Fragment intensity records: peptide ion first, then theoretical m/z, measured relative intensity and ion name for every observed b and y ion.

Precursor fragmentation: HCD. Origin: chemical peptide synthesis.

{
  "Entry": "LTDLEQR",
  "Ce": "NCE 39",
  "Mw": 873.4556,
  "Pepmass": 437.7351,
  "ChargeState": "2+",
  "msms": {"175.119": [489, "y_1"], "215.139": [163, "b_2"], "273.156": [2, "y_4^2"], "303.178": [962, "y_2"], "330.166": [111, "b_3"], "432.220": [266, "y_3"], "545.304": [999, "y_4"], "660.331": [794, "y_5"], "761.379": [551, "y_6"]}
}

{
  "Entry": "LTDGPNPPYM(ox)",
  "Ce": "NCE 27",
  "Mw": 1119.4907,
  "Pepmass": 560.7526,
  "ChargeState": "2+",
  "msms": {"166.053": [997, "y_1"], "215.139": [57, "b_2"], "329.117": [75, "y_2"], "387.187": [34, "b_4"], "426.169": [150, "y_3"], "523.222": [999, "y_4"], "598.283": [241, "b_6"], "695.336": [59, "b_7"]}
}

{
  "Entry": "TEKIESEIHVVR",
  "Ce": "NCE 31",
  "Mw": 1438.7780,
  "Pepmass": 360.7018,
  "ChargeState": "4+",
  "msms": {"175.119": [671, "y_1"], "231.098": [41, "b_2"], "255.661": [674, "y_4^2"], "274.187": [376, "y_2"], "312.203": [338, "y_5^2"], "359.193": [40, "b_3"], "373.256": [920, "y_3"], "376.724": [53, "y_6^2"], "403.903": [78, "y_10^3"], "420.240": [398, "y_7^2"], "472.277": [46, "b_4"], "484.762": [301, "y_8^2"], "510.315": [999, "y_4"], "541.304": [200, "y_9^2"], "623.399": [300, "y_5"], "752.441": [118, "y_6"], "839.473": [376, "y_7"], "968.516": [192, "y_8"]}
}

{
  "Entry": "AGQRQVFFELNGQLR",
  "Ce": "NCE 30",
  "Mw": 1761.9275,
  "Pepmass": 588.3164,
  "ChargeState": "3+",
  "msms": {"129.066": [19, "b_2"], "175.119": [127, "y_1"], "271.146": [25, "b_5^2"], "288.203": [66, "y_2"], "320.680": [78, "b_6^2"], "394.214": [160, "b_7^2"], "413.226": [71, "b_4"], "416.262": [32, "y_3"], "467.748": [92, "b_8^2"], "473.283": [467, "y_4"], "532.270": [109, "b_9^2"], "541.284": [143, "b_5"], "587.326": [999, "y_5"], "588.812": [128, "b_10^2"], "640.353": [570, "b_6"], "700.410": [708, "y_6"], "753.912": [28, "y_12^2"], "787.421": [660, "b_7"], "829.453": [518, "y_7"], "934.489": [235, "b_8"], "976.521": [419, "y_8"], "1063.532": [433, "b_9"], "1123.589": [97, "y_9"], "1176.616": [25, "b_10"]}
}

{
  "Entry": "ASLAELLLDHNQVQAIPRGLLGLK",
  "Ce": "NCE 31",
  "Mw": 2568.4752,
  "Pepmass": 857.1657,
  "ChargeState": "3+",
  "msms": {"147.113": [380, "y_1"], "159.076": [115, "b_2"], "260.197": [150, "y_2"], "272.160": [349, "b_3"], "317.218": [163, "y_3"], "343.198": [324, "b_4"], "430.302": [86, "y_4"], "472.240": [351, "b_5"], "583.374": [104, "y_11^2"], "585.324": [337, "b_6"], "600.408": [65, "y_6"], "653.344": [129, "b_12^2"], "698.408": [190, "b_7"], "753.959": [236, "y_14^2"], "822.489": [999, "y_15^2"], "853.562": [888, "y_8"], "880.002": [670, "y_16^2"], "936.544": [807, "y_17^2"], "966.646": [114, "y_9"], "993.086": [834, "y_18^2"], "1037.683": [354, "y_10"], "1049.628": [535, "y_19^2"], "1063.578": [71, "b_10"], "1070.597": [73, "b_20^2"], "1114.150": [401, "y_20^2"], "1149.668": [416, "y_21^2"], "1155.650": [155, "b_22^2"], "1165.742": [400, "y_11"], "1177.621": [66, "b_11"], "1212.192": [98, "b_23^2"], "1264.810": [171, "y_12"], "1305.680": [61, "b_12"], "1392.869": [102, "y_13"], "1506.911": [143, "y_14"]}
}

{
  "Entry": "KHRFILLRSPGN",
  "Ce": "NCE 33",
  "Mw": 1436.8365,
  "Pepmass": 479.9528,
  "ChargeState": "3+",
  "msms": {"133.061": [307, "y_1"], "190.082": [15, "y_2"], "211.635": [12, "b_3^2"], "266.161": [16, "b_2"], "285.169": [22, "b_4^2"], "287.135": [74, "y_3"], "341.711": [142, "b_5^2"], "374.167": [38, "y_4"], "378.722": [16, "y_7^2"], "398.253": [64, "b_6^2"], "422.262": [14, "b_3"], "454.795": [20, "b_7^2"], "530.268": [93, "y_5"], "532.846": [32, "b_8^2"], "569.331": [17, "b_4"], "576.362": [29, "b_9^2"], "586.849": [149, "y_10^2"], "643.352": [193, "y_6"], "653.399": [140, "b_11^2"], "655.378": [999, "y_11^2"], "682.415": [27, "b_5"], "756.436": [131, "y_7"], "795.499": [8, "b_6"], "869.520": [11, "y_8"], "908.583": [5, "b_7"], "1016.589": [25, "y_9"]}
}

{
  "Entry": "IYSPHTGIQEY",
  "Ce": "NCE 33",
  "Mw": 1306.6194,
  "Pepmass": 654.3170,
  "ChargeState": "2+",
  "msms": {"182.081": [999, "y_1"], "277.155": [352, "b_2"], "364.187": [89, "b_3"], "756.367": [283, "b_7"], "847.394": [559, "y_7"], "869.452": [289, "b_8"], "944.447": [255, "y_8"], "997.510": [296, "b_9"], "1031.479": [364, "y_9"], "1126.553": [107, "b_10"], "1194.543": [215, "y_10"]}
}

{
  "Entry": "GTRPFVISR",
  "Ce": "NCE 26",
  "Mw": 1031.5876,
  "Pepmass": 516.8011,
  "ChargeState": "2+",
  "msms": {"159.076": [103, "b_2"], "175.119": [425, "y_1"], "262.151": [67, "y_2"], "315.178": [640, "b_3"], "329.687": [27, "b_6^2"], "359.716": [165, "y_6^2"], "375.235": [70, "y_3"], "437.767": [56, "y_7^2"], "474.303": [92, "y_4"], "559.299": [49, "b_5"], "621.372": [42, "y_5"], "658.367": [201, "b_6"], "718.425": [999, "y_6"], "771.451": [225, "b_7"], "858.483": [258, "b_8"]}
}

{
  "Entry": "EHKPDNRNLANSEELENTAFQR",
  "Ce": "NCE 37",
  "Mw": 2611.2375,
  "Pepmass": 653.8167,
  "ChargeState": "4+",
  "msms": {"175.119": [425, "y_1"], "267.109": [999, "b_2"], "303.178": [226, "y_2"], "395.204": [267, "b_3"], "430.550": [43, "b_11^3"], "433.212": [136, "y_7^2"], "450.246": [830, "y_3"], "521.283": [849, "y_4"], "552.781": [49, "b_9^2"], "588.299": [64, "b_10^2"], "607.283": [53, "b_5"], "622.331": [559, "y_5"], "645.321": [176, "b_11^2"], "688.837": [157, "b_12^2"], "736.374": [941, "y_6"], "753.358": [337, "b_13^2"], "817.880": [514, "b_14^2"], "865.416": [632, "y_7"], "874.422": [45, "b_15^2"], "938.943": [65, "b_16^2"], "978.500": [182, "y_8"], "1107.543": [60, "y_9"], "1242.105": [34, "y_21^2"]}
}

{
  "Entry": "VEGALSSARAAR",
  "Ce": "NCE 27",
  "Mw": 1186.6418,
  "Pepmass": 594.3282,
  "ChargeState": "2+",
  "msms": {"175.119": [221, "y_1"], "229.118": [95, "b_2"], "286.140": [63, "b_3"], "316.185": [23, "y_6^2"], "317.193": [33, "y_3"], "357.177": [94, "b_4"], "451.762": [25, "y_9^2"], "470.261": [40, "b_5"], "480.273": [999, "y_10^2"], "544.794": [69, "y_11^2"], "557.293": [24, "b_6"], "718.395": [46, "y_7"], "942.500": [110, "b_10"], "959.538": [32, "y_10"], "1013.537": [189, "b_11"]}
}

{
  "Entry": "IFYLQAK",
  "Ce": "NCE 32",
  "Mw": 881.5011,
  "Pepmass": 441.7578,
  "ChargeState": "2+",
  "msms": {"147.113": [69, "y_1"], "218.150": [212, "y_2"], "261.160": [209, "b_2"], "346.208": [296, "y_3"], "385.216": [5, "y_6^2"], "424.223": [80, "b_3"], "459.293": [400, "y_4"], "622.356": [999, "y_5"], "769.424": [591, "y_6"]}
}

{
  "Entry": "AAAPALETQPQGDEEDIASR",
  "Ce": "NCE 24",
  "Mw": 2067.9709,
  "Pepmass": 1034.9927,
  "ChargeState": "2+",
  "msms": {"143.081": [19, "b_2"], "175.119": [26, "y_1"], "214.119": [28, "b_3"], "262.151": [49, "y_2"], "311.171": [23, "b_4"], "333.188": [122, "y_3"], "382.208": [86, "b_5"], "446.272": [63, "y_4"], "495.293": [148, "b_6"], "561.299": [31, "y_5"], "624.335": [186, "b_7"], "690.342": [29, "y_6"], "725.383": [86, "b_8"], "819.384": [47, "y_7"], "844.392": [37, "y_15^2"], "853.441": [247, "b_9"], "928.437": [639, "y_17^2"], "934.411": [30, "y_8"], "963.956": [191, "y_18^2"], "991.433": [142, "y_9"], "1078.553": [23, "b_11"], "1119.491": [24, "y_10"], "1216.544": [999, "y_11"], "1344.603": [101, "y_12"], "1445.650": [217, "y_13"], "1574.693": [95, "y_14"]}
}

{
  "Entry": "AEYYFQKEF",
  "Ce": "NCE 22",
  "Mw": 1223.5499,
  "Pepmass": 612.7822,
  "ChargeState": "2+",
  "msms": {"166.086": [374, "y_1"], "201.087": [887, "b_2"], "295.129": [87, "y_2"], "349.679": [11, "y_5^2"], "364.150": [625, "b_3"], "423.224": [389, "y_3"], "431.211": [24, "y_6^2"], "465.721": [39, "b_7^2"], "512.742": [683, "y_7^2"], "527.214": [189, "b_4"], "530.243": [208, "b_8^2"], "551.282": [319, "y_4"], "577.264": [62, "y_8^2"], "674.282": [108, "b_5"], "698.351": [979, "y_5"], "802.341": [149, "b_6"], "861.414": [858, "y_6"], "930.436": [109, "b_7"], "1024.477": [999, "y_7"], "1059.478": [390, "b_8"], "1153.520": [20, "y_8"]}
}